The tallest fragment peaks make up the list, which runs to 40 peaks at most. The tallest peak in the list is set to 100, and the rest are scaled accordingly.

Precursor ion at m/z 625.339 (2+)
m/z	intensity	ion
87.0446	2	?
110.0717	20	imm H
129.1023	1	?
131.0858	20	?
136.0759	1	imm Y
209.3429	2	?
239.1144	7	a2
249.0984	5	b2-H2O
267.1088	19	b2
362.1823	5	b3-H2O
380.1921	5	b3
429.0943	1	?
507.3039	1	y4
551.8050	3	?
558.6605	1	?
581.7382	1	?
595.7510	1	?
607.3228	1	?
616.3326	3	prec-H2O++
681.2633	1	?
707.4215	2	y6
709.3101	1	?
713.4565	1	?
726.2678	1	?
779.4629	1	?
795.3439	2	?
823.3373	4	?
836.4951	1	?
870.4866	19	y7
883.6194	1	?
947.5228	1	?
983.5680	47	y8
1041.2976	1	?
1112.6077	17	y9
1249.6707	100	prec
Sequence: HEIYTVGKRF
Estimated probability: 99%
Mods: none; Formula: C58H88N16O15; Calculated monoisotopic mass: 1248.6615 Da; Backbone bonds with an ion: 5 of 9; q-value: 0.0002; From protein: Large ribosomal subunit protein uL30 (RPL7, P18124); Position in protein: 192-201; Species: Homo sapiens; Measured neutral mass: 1248.663 Da

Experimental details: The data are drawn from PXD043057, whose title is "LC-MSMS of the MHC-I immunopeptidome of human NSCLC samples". Origin (species): Homo sapiens. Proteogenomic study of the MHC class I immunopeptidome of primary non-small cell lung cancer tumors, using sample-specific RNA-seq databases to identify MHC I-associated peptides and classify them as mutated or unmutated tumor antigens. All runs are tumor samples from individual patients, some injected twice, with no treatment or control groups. The sample: material: lung tumor tissue; clinical group: non-small cell lung carcinoma; extract: MHC class I immunoprecipitation (W6/32), eluted peptides. Measurement was carried out with no protease digestion. The instrument used was orbitrap.